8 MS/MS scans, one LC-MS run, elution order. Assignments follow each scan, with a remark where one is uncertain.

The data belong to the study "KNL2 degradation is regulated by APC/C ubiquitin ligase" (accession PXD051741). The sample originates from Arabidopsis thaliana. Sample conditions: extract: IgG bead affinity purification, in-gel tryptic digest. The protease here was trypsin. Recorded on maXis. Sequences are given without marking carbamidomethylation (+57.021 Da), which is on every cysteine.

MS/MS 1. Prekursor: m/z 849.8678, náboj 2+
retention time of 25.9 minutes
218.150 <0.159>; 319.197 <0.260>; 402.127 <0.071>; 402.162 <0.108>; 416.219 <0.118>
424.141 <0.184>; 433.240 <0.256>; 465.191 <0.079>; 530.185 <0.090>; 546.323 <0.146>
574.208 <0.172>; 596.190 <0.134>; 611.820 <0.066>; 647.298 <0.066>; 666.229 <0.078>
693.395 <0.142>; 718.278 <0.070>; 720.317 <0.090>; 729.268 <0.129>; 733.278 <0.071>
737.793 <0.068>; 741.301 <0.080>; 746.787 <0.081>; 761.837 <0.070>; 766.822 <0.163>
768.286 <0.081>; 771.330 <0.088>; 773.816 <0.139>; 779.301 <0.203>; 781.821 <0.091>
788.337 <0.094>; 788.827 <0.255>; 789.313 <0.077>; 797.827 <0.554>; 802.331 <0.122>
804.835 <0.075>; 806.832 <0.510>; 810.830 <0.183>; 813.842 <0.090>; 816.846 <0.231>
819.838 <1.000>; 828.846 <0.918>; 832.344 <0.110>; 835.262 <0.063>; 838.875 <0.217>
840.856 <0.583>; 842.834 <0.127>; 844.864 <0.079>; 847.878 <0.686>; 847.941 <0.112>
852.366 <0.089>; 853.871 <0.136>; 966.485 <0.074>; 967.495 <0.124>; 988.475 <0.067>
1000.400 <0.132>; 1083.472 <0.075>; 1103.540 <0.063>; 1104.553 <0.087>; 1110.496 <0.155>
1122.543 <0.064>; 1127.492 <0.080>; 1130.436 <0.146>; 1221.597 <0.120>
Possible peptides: {"TANDGDHGSEFLNTAK + a sodium ion in place of a proton (+21.982 Da) (site open)": 0.90}
Assigned peaks:
218.150 <0.159> [y2]; 319.197 <0.260> [y3]; 402.127 <0.071> [none]; 402.162 <0.108> [b4]; 416.219 <0.118> [y4-NH3]
424.141 <0.184> [none]; 433.240 <0.256> [y4]; 465.191 <0.079> [none]; 530.185 <0.090> [none]; 546.323 <0.146> [y5]
574.208 <0.172> [b6]; 596.190 <0.134> [none]; 611.820 <0.066> [none]; 647.298 <0.066> [none]; 666.229 <0.078> [none]
693.395 <0.142> [y6]; 718.278 <0.070> [none]; 720.317 <0.090> [none]; 729.268 <0.129> [none]; 733.278 <0.071> [none]
737.793 <0.068> [none]; 741.301 <0.080> [b14++]; 746.787 <0.081> [none]; 761.837 <0.070> [none]; 766.822 <0.163> [none]
768.286 <0.081> [b8]; 771.330 <0.088> [none]; 773.816 <0.139> [none]; 779.301 <0.203> [none]; 781.821 <0.091> [none]
788.337 <0.094> [none]; 788.827 <0.255> [none]; 789.313 <0.077> [none]; 797.827 <0.554> [none]; 802.331 <0.122> [none]
804.835 <0.075> [none]; 806.832 <0.510> [none]; 810.830 <0.183> [none]; 813.842 <0.090> [none]; 816.846 <0.231> [none]
819.838 <1.000> [none]; 828.846 <0.918> [none]; 832.344 <0.110> [none]; 835.262 <0.063> [none]; 838.875 <0.217> [none]
840.856 <0.583> [precursor-H2O++]; 842.834 <0.127> [none]; 844.864 <0.079> [none]; 847.878 <0.686> [none]; 847.941 <0.112> [none]
852.366 <0.089> [none]; 853.871 <0.136> [none]; 966.485 <0.074> [none]; 967.495 <0.124> [none]; 988.475 <0.067> [y9]
1000.400 <0.132> [none]; 1083.472 <0.075> [none]; 1103.540 <0.063> [none]; 1104.553 <0.087> [none]; 1110.496 <0.155> [none]
1122.543 <0.064> [none]; 1127.492 <0.080> [none]; 1130.436 <0.146> [none]; 1221.597 <0.120> [none]

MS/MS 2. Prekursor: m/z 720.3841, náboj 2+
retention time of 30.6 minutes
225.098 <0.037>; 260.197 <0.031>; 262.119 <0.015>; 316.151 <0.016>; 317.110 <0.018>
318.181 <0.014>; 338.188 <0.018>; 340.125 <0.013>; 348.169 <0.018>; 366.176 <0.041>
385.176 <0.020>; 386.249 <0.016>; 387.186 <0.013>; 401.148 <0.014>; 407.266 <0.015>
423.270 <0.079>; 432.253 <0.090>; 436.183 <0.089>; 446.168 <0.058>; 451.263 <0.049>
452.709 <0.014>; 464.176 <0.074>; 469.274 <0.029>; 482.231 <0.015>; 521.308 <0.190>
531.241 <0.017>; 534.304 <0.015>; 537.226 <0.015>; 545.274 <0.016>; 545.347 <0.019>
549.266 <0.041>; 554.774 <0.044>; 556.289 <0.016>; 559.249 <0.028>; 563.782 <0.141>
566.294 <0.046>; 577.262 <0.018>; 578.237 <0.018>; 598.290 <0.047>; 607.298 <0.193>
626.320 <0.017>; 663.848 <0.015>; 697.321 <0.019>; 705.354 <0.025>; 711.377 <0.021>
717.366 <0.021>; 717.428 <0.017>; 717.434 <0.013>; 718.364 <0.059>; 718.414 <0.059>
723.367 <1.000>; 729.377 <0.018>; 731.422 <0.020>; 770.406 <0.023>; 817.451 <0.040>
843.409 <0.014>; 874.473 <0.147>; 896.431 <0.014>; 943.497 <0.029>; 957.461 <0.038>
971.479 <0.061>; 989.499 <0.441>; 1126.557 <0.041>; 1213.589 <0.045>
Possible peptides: {"LLSHN(+0.98)GSNAIGSLR": 0.99}
Monoisotopic mass: 1438.7528 Da
Intensity explained: 38%
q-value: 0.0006
Assigned peaks:
225.098 <0.037> [none]; 260.197 <0.031> [none]; 262.119 <0.015> [none]; 316.151 <0.016> [none]; 317.110 <0.018> [none]
318.181 <0.014> [none]; 338.188 <0.018> [none]; 340.125 <0.013> [internal-SHN(+0.98)]; 348.169 <0.018> [none]; 366.176 <0.041> [none]
385.176 <0.020> [none]; 386.249 <0.016> [none]; 387.186 <0.013> [none]; 401.148 <0.014> [none]; 407.266 <0.015> [none]
423.270 <0.079> [a4]; 432.253 <0.090> [y4]; 436.183 <0.089> [none]; 446.168 <0.058> [none]; 451.263 <0.049> [b4]
452.709 <0.014> [none]; 464.176 <0.074> [none]; 469.274 <0.029> [none]; 482.231 <0.015> [none]; 521.308 <0.190> [none]
531.241 <0.017> [none]; 534.304 <0.015> [none]; 537.226 <0.015> [none]; 545.274 <0.016> [none]; 545.347 <0.019> [none]
549.266 <0.041> [b5-NH3]; 554.774 <0.044> [y11-H2O++]; 556.289 <0.016> [none]; 559.249 <0.028> [none]; 563.782 <0.141> [y11++]
566.294 <0.046> [b5]; 577.262 <0.018> [none]; 578.237 <0.018> [none]; 598.290 <0.047> [y12-H2O++]; 607.298 <0.193> [y12++]
626.320 <0.017> [none]; 663.848 <0.015> [none]; 697.321 <0.019> [none]; 705.354 <0.025> [none]; 711.377 <0.021> [precursor-H2O++]
717.366 <0.021> [none]; 717.428 <0.017> [none]; 717.434 <0.013> [none]; 718.364 <0.059> [none]; 718.414 <0.059> [none]
723.367 <1.000> [none]; 729.377 <0.018> [none]; 731.422 <0.020> [none]; 770.406 <0.023> [none]; 817.451 <0.040> [y8]
843.409 <0.014> [none]; 874.473 <0.147> [y9]; 896.431 <0.014> [none]; 943.497 <0.029> [none]; 957.461 <0.038> [none]
971.479 <0.061> [none]; 989.499 <0.441> [y10]; 1126.557 <0.041> [y11]; 1213.589 <0.045> [y12]

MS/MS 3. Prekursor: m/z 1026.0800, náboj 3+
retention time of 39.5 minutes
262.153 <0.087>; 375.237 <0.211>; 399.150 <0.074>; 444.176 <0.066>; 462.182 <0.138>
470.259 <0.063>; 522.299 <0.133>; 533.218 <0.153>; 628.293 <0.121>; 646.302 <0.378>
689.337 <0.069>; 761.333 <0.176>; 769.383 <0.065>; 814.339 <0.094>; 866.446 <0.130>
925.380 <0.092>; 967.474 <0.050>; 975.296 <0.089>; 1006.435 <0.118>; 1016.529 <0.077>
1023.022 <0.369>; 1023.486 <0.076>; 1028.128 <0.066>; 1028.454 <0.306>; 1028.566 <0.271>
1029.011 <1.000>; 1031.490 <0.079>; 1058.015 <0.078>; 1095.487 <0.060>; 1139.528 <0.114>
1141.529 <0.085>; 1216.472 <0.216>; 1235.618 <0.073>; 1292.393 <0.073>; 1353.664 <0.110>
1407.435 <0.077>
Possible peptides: {"SESSAAIDDSNDQEEDDEDGTTNEFLSR": 0.90}
Monoisotopic mass: 3075.2185 Da
Intensity explained: 34%
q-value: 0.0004
Assigned peaks:
262.153 <0.087> [y2]; 375.237 <0.211> [y3]; 399.150 <0.074> [none]; 444.176 <0.066> [b5-H2O]; 462.182 <0.138> [b5]
470.259 <0.063> [none]; 522.299 <0.133> [y4]; 533.218 <0.153> [b6]; 628.293 <0.121> [b7-H2O]; 646.302 <0.378> [b7]
689.337 <0.069> [none]; 761.333 <0.176> [b8]; 769.383 <0.065> [none]; 814.339 <0.094> [y14++]; 866.446 <0.130> [y7]
925.380 <0.092> [none]; 967.474 <0.050> [y8]; 975.296 <0.089> [none]; 1006.435 <0.118> [none]; 1016.529 <0.077> [none]
1023.022 <0.369> [none]; 1023.486 <0.076> [none]; 1028.128 <0.066> [none]; 1028.454 <0.306> [none]; 1028.566 <0.271> [none]
1029.011 <1.000> [none]; 1031.490 <0.079> [none]; 1058.015 <0.078> [none]; 1095.487 <0.060> [none]; 1139.528 <0.114> [y10]
1141.529 <0.085> [none]; 1216.472 <0.216> [none]; 1235.618 <0.073> [none]; 1292.393 <0.073> [none]; 1353.664 <0.110> [none]
1407.435 <0.077> [none]

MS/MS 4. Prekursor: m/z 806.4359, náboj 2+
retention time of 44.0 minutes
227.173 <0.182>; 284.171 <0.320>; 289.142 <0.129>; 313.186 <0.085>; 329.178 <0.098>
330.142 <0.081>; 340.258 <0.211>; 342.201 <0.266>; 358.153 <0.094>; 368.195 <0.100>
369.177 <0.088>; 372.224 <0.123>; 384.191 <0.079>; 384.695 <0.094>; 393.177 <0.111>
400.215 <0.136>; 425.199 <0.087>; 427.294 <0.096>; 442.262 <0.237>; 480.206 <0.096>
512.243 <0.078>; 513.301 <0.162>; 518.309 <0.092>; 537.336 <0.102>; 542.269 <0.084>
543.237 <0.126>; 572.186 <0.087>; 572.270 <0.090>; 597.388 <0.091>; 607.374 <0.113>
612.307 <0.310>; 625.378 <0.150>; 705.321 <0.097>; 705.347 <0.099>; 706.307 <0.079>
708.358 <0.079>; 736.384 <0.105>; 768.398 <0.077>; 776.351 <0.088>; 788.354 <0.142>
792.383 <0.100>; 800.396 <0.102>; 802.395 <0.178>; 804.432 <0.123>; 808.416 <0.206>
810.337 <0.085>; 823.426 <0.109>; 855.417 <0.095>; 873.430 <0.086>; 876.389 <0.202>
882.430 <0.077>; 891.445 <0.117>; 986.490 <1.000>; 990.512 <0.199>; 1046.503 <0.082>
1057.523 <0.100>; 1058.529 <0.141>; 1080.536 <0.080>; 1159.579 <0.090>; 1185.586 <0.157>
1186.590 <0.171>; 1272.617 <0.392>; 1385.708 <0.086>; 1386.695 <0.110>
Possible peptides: {"IILSGAAPLASHVESF": 0.80}
Assigned peaks:
227.173 <0.182> [b2]; 284.171 <0.320> [none]; 289.142 <0.129> [none]; 313.186 <0.085> [none]; 329.178 <0.098> [internal-LSGA]
330.142 <0.081> [none]; 340.258 <0.211> [b3]; 342.201 <0.266> [none]; 358.153 <0.094> [none]; 368.195 <0.100> [none]
369.177 <0.088> [none]; 372.224 <0.123> [none]; 384.191 <0.079> [none]; 384.695 <0.094> [none]; 393.177 <0.111> [none]
400.215 <0.136> [none]; 425.199 <0.087> [none]; 427.294 <0.096> [b4]; 442.262 <0.237> [none]; 480.206 <0.096> [none]
512.243 <0.078> [none]; 513.301 <0.162> [none]; 518.309 <0.092> [none]; 537.336 <0.102> [b6-H2O]; 542.269 <0.084> [none]
543.237 <0.126> [none]; 572.186 <0.087> [none]; 572.270 <0.090> [none]; 597.388 <0.091> [none]; 607.374 <0.113> [none]
612.307 <0.310> [none]; 625.378 <0.150> [none]; 705.321 <0.097> [y6]; 705.347 <0.099> [none]; 706.307 <0.079> [none]
708.358 <0.079> [none]; 736.384 <0.105> [none]; 768.398 <0.077> [none]; 776.351 <0.088> [y7]; 788.354 <0.142> [none]
792.383 <0.100> [none]; 800.396 <0.102> [none]; 802.395 <0.178> [none]; 804.432 <0.123> [none]; 808.416 <0.206> [none]
810.337 <0.085> [none]; 823.426 <0.109> [none]; 855.417 <0.095> [none]; 873.430 <0.086> [none]; 876.389 <0.202> [none]
882.430 <0.077> [none]; 891.445 <0.117> [none]; 986.490 <1.000> [y9]; 990.512 <0.199> [none]; 1046.503 <0.082> [none]
1057.523 <0.100> [y10]; 1058.529 <0.141> [none]; 1080.536 <0.080> [none]; 1159.579 <0.090> [none]; 1185.586 <0.157> [y12]
1186.590 <0.171> [y12 isotope]; 1272.617 <0.392> [y13]; 1385.708 <0.086> [y14]; 1386.695 <0.110> [none]

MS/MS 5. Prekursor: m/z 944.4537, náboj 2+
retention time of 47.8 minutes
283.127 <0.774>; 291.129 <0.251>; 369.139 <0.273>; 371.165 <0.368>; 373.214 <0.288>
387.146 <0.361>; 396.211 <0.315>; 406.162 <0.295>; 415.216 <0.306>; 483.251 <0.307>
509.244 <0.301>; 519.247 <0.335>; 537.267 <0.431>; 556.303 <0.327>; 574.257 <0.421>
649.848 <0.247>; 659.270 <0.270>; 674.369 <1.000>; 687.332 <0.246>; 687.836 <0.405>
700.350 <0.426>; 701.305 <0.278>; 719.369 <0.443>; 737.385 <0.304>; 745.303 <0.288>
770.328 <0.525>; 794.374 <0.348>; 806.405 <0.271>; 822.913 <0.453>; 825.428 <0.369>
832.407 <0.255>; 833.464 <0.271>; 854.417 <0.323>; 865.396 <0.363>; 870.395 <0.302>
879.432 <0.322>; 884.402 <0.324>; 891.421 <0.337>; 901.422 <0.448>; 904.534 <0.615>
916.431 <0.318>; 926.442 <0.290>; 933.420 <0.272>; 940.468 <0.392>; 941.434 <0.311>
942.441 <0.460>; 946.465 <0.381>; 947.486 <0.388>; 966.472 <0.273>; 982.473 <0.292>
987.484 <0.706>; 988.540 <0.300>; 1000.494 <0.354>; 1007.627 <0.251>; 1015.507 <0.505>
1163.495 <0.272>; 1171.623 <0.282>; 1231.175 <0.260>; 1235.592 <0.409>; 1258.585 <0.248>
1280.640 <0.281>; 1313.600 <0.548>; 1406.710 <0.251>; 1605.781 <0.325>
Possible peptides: {"EQEISNSIVGGNTYITY": 0.90}
Monoisotopic mass: 1886.8898 Da
Intensity explained: 23%
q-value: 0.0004
Source protein: Sorting nexin 2A (SNX2A, Q8L5Z7)
Organism: Arabidopsis thaliana
Assigned peaks:
283.127 <0.774> [y2]; 291.129 <0.251> [none]; 369.139 <0.273> [b3-H2O]; 371.165 <0.368> [none]; 373.214 <0.288> [none]
387.146 <0.361> [b3]; 396.211 <0.315> [y3]; 406.162 <0.295> [none]; 415.216 <0.306> [none]; 483.251 <0.307> [none]
509.244 <0.301> [none]; 519.247 <0.335> [none]; 537.267 <0.431> [none]; 556.303 <0.327> [none]; 574.257 <0.421> [none]
649.848 <0.247> [none]; 659.270 <0.270> [none]; 674.369 <1.000> [none]; 687.332 <0.246> [none]; 687.836 <0.405> [none]
700.350 <0.426> [none]; 701.305 <0.278> [b6]; 719.369 <0.443> [none]; 737.385 <0.304> [none]; 745.303 <0.288> [none]
770.328 <0.525> [b7-H2O]; 794.374 <0.348> [none]; 806.405 <0.271> [none]; 822.913 <0.453> [none]; 825.428 <0.369> [none]
832.407 <0.255> [none]; 833.464 <0.271> [none]; 854.417 <0.323> [none]; 865.396 <0.363> [none]; 870.395 <0.302> [y8-H2O]
879.432 <0.322> [none]; 884.402 <0.324> [b8-NH3]; 891.421 <0.337> [none]; 901.422 <0.448> [b8]; 904.534 <0.615> [none]
916.431 <0.318> [none]; 926.442 <0.290> [none]; 933.420 <0.272> [none]; 940.468 <0.392> [none]; 941.434 <0.311> [none]
942.441 <0.460> [none]; 946.465 <0.381> [none]; 947.486 <0.388> [none]; 966.472 <0.273> [none]; 982.473 <0.292> [b9-H2O]
987.484 <0.706> [y9]; 988.540 <0.300> [none]; 1000.494 <0.354> [b9]; 1007.627 <0.251> [none]; 1015.507 <0.505> [none]
1163.495 <0.272> [none]; 1171.623 <0.282> [none]; 1231.175 <0.260> [none]; 1235.592 <0.409> [none]; 1258.585 <0.248> [none]
1280.640 <0.281> [none]; 1313.600 <0.548> [none]; 1406.710 <0.251> [none]; 1605.781 <0.325> [b15]

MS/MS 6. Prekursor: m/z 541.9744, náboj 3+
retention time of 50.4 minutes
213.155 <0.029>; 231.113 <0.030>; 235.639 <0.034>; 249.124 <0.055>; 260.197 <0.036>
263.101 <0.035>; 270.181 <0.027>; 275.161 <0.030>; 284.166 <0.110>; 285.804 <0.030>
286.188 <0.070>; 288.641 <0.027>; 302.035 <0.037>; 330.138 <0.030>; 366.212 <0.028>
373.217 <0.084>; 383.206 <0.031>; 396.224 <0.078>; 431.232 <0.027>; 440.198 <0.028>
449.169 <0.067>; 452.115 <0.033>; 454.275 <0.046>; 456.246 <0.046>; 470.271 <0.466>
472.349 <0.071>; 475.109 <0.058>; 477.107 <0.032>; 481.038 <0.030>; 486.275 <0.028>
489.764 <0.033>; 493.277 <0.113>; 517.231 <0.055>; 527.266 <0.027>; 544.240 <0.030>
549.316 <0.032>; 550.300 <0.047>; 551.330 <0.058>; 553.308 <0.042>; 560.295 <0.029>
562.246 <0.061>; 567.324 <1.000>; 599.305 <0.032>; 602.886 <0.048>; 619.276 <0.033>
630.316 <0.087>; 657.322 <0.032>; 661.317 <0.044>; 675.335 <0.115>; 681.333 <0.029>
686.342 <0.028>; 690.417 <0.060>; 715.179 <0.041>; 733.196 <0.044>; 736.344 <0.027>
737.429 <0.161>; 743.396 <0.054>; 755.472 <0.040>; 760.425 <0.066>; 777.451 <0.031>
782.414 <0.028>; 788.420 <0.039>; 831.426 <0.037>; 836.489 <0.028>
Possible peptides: {"LLGEFDLVGIPPSPR(+14.02)": 0.85}
Monoisotopic mass: 1622.9032 Da
Intensity explained: 56%
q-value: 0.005
Assigned peaks:
213.155 <0.029> [none]; 231.113 <0.030> [none]; 235.639 <0.034> [y4++]; 249.124 <0.055> [none]; 260.197 <0.036> [none]
263.101 <0.035> [internal-FD]; 270.181 <0.027> [internal-LVG]; 275.161 <0.030> [y5-H2O++]; 284.166 <0.110> [y5++]; 285.804 <0.030> [none]
286.188 <0.070> [y2]; 288.641 <0.027> [none]; 302.035 <0.037> [none]; 330.138 <0.030> [none]; 366.212 <0.028> [none]
373.217 <0.084> [y3]; 383.206 <0.031> [none]; 396.224 <0.078> [none]; 431.232 <0.027> [none]; 440.198 <0.028> [none]
449.169 <0.067> [internal-GEFD]; 452.115 <0.033> [none]; 454.275 <0.046> [none]; 456.246 <0.046> [none]; 470.271 <0.466> [y4]
472.349 <0.071> [none]; 475.109 <0.058> [none]; 477.107 <0.032> [none]; 481.038 <0.030> [none]; 486.275 <0.028> [none]
489.764 <0.033> [none]; 493.277 <0.113> [none]; 517.231 <0.055> [none]; 527.266 <0.027> [none]; 544.240 <0.030> [none]
549.316 <0.032> [y5-H2O]; 550.300 <0.047> [y5-NH3]; 551.330 <0.058> [none]; 553.308 <0.042> [none]; 560.295 <0.029> [none]
562.246 <0.061> [none]; 567.324 <1.000> [y5]; 599.305 <0.032> [none]; 602.886 <0.048> [none]; 619.276 <0.033> [none]
630.316 <0.087> [none]; 657.322 <0.032> [b6-H2O]; 661.317 <0.044> [none]; 675.335 <0.115> [b6]; 681.333 <0.029> [none]
686.342 <0.028> [none]; 690.417 <0.060> [none]; 715.179 <0.041> [none]; 733.196 <0.044> [none]; 736.344 <0.027> [none]
737.429 <0.161> [y7]; 743.396 <0.054> [none]; 755.472 <0.040> [none]; 760.425 <0.066> [a7]; 777.451 <0.031> [none]
782.414 <0.028> [none]; 788.420 <0.039> [b7]; 831.426 <0.037> [none]; 836.489 <0.028> [y8]

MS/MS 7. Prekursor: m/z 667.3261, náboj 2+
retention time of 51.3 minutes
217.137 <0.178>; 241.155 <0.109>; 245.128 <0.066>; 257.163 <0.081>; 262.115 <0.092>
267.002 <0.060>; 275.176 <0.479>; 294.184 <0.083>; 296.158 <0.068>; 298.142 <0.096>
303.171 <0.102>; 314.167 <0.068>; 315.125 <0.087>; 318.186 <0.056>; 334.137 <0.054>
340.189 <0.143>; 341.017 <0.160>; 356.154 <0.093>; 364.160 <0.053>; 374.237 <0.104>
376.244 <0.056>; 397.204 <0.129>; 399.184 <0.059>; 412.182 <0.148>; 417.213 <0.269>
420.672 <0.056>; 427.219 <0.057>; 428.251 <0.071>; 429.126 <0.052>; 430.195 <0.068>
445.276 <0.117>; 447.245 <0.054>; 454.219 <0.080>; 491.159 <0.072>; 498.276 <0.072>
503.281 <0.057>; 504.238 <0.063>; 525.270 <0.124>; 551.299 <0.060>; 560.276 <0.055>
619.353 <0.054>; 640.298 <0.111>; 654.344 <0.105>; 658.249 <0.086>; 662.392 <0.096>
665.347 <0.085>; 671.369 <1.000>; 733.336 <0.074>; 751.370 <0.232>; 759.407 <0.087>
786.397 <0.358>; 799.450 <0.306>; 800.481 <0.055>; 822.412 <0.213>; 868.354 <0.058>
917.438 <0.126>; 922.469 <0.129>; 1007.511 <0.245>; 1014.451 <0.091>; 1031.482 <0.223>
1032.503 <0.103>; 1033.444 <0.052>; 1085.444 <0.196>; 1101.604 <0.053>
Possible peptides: {"(+42.01)-LFNMDPEANIK": 0.85}
Monoisotopic mass: 1332.6384 Da
Intensity explained: 41%
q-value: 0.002
Source protein: Trifunctional UDP-glucose 4,6-dehydratase/UDP-4-keto-6-deoxy-D-glucose 3,5-epimerase/UDP-4-keto-L-rhamnose-reductase RHM1 (RHM1, Q9SYM5)
Organism: Arabidopsis thaliana
Assigned peaks:
217.137 <0.178> [none]; 241.155 <0.109> [none]; 245.128 <0.066> [none]; 257.163 <0.081> [none]; 262.115 <0.092> [none]
267.002 <0.060> [none]; 275.176 <0.479> [a2]; 294.184 <0.083> [none]; 296.158 <0.068> [none]; 298.142 <0.096> [none]
303.171 <0.102> [b2]; 314.167 <0.068> [none]; 315.125 <0.087> [none]; 318.186 <0.056> [none]; 334.137 <0.054> [none]
340.189 <0.143> [none]; 341.017 <0.160> [none]; 356.154 <0.093> [none]; 364.160 <0.053> [none]; 374.237 <0.104> [y3]
376.244 <0.056> [none]; 397.204 <0.129> [none]; 399.184 <0.059> [none]; 412.182 <0.148> [internal-PEAN]; 417.213 <0.269> [b3]
420.672 <0.056> [none]; 427.219 <0.057> [none]; 428.251 <0.071> [y4-NH3]; 429.126 <0.052> [none]; 430.195 <0.068> [none]
445.276 <0.117> [y4]; 447.245 <0.054> [none]; 454.219 <0.080> [none]; 491.159 <0.072> [none]; 498.276 <0.072> [none]
503.281 <0.057> [none]; 504.238 <0.063> [none]; 525.270 <0.124> [internal-PEANI]; 551.299 <0.060> [none]; 560.276 <0.055> [none]
619.353 <0.054> [none]; 640.298 <0.111> [none]; 654.344 <0.105> [y6-NH3]; 658.249 <0.086> [none]; 662.392 <0.096> [none]
665.347 <0.085> [none]; 671.369 <1.000> [y6]; 733.336 <0.074> [none]; 751.370 <0.232> [none]; 759.407 <0.087> [none]
786.397 <0.358> [y7]; 799.450 <0.306> [none]; 800.481 <0.055> [none]; 822.412 <0.213> [none]; 868.354 <0.058> [none]
917.438 <0.126> [y8]; 922.469 <0.129> [none]; 1007.511 <0.245> [none]; 1014.451 <0.091> [y9-NH3]; 1031.482 <0.223> [y9]
1032.503 <0.103> [none]; 1033.444 <0.052> [none]; 1085.444 <0.196> [none]; 1101.604 <0.053> [none]

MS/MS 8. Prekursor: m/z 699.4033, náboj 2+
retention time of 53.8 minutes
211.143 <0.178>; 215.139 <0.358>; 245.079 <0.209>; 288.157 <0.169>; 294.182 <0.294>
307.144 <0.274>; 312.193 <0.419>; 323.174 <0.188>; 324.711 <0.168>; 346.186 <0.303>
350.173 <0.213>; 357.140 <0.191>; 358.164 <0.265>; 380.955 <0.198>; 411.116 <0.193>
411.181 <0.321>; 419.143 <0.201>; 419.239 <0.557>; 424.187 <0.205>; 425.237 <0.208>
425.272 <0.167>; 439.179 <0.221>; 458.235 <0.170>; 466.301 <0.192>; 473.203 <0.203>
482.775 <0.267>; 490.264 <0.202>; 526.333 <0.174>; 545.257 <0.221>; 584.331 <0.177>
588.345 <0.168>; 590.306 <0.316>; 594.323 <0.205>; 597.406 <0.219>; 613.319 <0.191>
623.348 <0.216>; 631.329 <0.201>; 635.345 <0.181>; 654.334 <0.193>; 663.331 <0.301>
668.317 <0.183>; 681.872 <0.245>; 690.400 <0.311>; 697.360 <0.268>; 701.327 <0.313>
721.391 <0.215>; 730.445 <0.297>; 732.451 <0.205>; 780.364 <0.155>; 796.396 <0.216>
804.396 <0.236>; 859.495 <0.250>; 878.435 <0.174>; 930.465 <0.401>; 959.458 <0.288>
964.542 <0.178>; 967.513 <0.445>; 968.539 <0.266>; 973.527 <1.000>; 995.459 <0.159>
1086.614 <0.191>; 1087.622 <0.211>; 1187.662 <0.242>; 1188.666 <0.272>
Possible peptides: {"PLTLNELTDLLR": 0.80}
Assigned peaks:
211.143 <0.178> [b2]; 215.139 <0.358> [none]; 245.079 <0.209> [none]; 288.157 <0.169> [none]; 294.182 <0.294> [b3-H2O]
307.144 <0.274> [none]; 312.193 <0.419> [b3]; 323.174 <0.188> [none]; 324.711 <0.168> [none]; 346.186 <0.303> [none]
350.173 <0.213> [none]; 357.140 <0.191> [none]; 358.164 <0.265> [none]; 380.955 <0.198> [none]; 411.116 <0.193> [none]
411.181 <0.321> [none]; 419.143 <0.201> [none]; 419.239 <0.557> [none]; 424.187 <0.205> [none]; 425.237 <0.208> [none]
425.272 <0.167> [b4]; 439.179 <0.221> [none]; 458.235 <0.170> [none]; 466.301 <0.192> [none]; 473.203 <0.203> [none]
482.775 <0.267> [none]; 490.264 <0.202> [none]; 526.333 <0.174> [none]; 545.257 <0.221> [none]; 584.331 <0.177> [none]
588.345 <0.168> [none]; 590.306 <0.316> [none]; 594.323 <0.205> [none]; 597.406 <0.219> [none]; 613.319 <0.191> [none]
623.348 <0.216> [none]; 631.329 <0.201> [none]; 635.345 <0.181> [none]; 654.334 <0.193> [none]; 663.331 <0.301> [none]
668.317 <0.183> [none]; 681.872 <0.245> [none]; 690.400 <0.311> [precursor-H2O++]; 697.360 <0.268> [none]; 701.327 <0.313> [none]
721.391 <0.215> [none]; 730.445 <0.297> [y6]; 732.451 <0.205> [none]; 780.364 <0.155> [none]; 796.396 <0.216> [none]
804.396 <0.236> [none]; 859.495 <0.250> [y7]; 878.435 <0.174> [none]; 930.465 <0.401> [none]; 959.458 <0.288> [none]
964.542 <0.178> [none]; 967.513 <0.445> [none]; 968.539 <0.266> [none]; 973.527 <1.000> [y8]; 995.459 <0.159> [none]
1086.614 <0.191> [y9]; 1087.622 <0.211> [y9 isotope]; 1187.662 <0.242> [y10]; 1188.666 <0.272> [y10 isotope]